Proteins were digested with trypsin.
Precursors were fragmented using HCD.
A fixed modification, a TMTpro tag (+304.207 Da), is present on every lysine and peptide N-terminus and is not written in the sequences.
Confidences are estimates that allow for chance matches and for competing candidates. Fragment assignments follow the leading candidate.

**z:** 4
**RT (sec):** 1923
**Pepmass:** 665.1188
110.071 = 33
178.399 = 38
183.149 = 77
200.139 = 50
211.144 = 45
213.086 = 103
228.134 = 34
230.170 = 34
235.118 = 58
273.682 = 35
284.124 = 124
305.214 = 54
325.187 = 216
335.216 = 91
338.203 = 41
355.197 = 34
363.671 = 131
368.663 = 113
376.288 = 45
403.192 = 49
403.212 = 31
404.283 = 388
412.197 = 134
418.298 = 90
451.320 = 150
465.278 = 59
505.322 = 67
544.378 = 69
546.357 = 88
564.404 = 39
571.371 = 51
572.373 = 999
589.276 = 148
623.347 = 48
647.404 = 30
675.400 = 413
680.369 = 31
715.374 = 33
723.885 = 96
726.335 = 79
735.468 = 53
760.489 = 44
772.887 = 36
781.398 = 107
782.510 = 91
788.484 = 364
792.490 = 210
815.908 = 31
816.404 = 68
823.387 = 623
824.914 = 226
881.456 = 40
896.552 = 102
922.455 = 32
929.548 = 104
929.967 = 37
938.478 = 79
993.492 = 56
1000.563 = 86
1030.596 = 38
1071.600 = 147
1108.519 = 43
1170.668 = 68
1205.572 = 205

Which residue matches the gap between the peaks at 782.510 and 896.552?
Delta = 114.042; match: asparagine (N) (residue mass 114.043).

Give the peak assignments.
451.320  y1 +K
564.404  y2 +I
735.468  y4 +GN
792.490  y5 +G
929.548  y6 +H
465.278  y6++
1030.596  y7 +T
623.347  y9++ +TN
680.369  y10++ +N
723.885  y11++ +S
781.398  y12++ +D
824.914  y13++ +S
881.456  y14++ +L
938.478  y15++ +N
404.283  b1 +V
572.373  b3 +PA
782.510  b5 +PL
896.552  b6 +N
715.374  y11-NH3++
772.887  y12-NH3++
815.908  y13-H2O++
816.404  y13-NH3++
929.967  y15-NH3++
376.288  a1
544.378  a3
183.149  internal PL-CO
200.139  internal LN-CO
211.144  internal PL
228.134  internal LN
325.187  internal PLN
110.071  imm(H)
305.214  cleaved tag

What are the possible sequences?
{"VPAPLNLSDSNTNTHGGNIK": "99%"}

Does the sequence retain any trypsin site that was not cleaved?
Zero missed sites.

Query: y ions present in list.
y1, y2, y4, y5, y6, y7, y9, y10, y11, y12, y13, y14 and y15.

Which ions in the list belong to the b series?
b1, b3, b5 and b6.

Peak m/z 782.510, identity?
m/z 782.510 corresponds to b5, i.e. the first 5 residues (VPAPL), charge 1+.